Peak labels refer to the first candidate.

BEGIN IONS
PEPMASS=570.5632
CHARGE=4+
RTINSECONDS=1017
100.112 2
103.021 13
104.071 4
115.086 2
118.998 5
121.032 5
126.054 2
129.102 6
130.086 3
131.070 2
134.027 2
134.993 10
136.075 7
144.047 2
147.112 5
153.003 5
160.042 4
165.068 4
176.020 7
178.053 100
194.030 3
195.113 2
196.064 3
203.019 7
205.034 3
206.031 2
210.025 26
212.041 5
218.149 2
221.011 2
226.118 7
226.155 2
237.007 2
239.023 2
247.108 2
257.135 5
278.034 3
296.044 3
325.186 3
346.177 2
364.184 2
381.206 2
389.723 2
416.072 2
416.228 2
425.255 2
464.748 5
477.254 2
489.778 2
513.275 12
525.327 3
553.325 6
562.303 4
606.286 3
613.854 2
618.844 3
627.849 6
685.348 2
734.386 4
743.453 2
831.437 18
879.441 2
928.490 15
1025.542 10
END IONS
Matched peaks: 147.112 -> y1, 218.149 -> y2, 606.286 -> y5, 734.386 -> y6, 831.437 -> y7, 928.490 -> y8, 464.748 -> y8²⁺, 1025.542 -> y9, 513.275 -> y9²⁺, 257.135 -> b2, 553.325 -> b5, 389.723 -> b7²⁺, 381.206 -> b10³⁺, 627.849 -> b11²⁺, 129.102 -> y1-H2O, 130.086 -> y1-NH3, 562.303 -> b10-H2O²⁺, 618.844 -> b11-H2O²⁺, 525.327 -> a5, 325.186 -> PQV internal, 346.177 -> VYT-H2O internal, 364.184 -> VYT internal, 136.075 -> Imm-Y
Putative IDs:
- [+43.0058]-GRPKAPQVYTIPPPKEQMAK, probability 80%
Measured neutral mass: 2278.224 Da

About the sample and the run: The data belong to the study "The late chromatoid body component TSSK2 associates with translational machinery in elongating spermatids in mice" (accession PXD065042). Material from Mus musculus was analysed. Sample conditions: strain: C57BL/6; material: testis lysate; treatment: control mouse IgG immunoprecipitation; extract: co-immunoprecipitation on Protein G beads. Protein cleavage by trypsin. Acquisition: HCD on Q Exactive HF.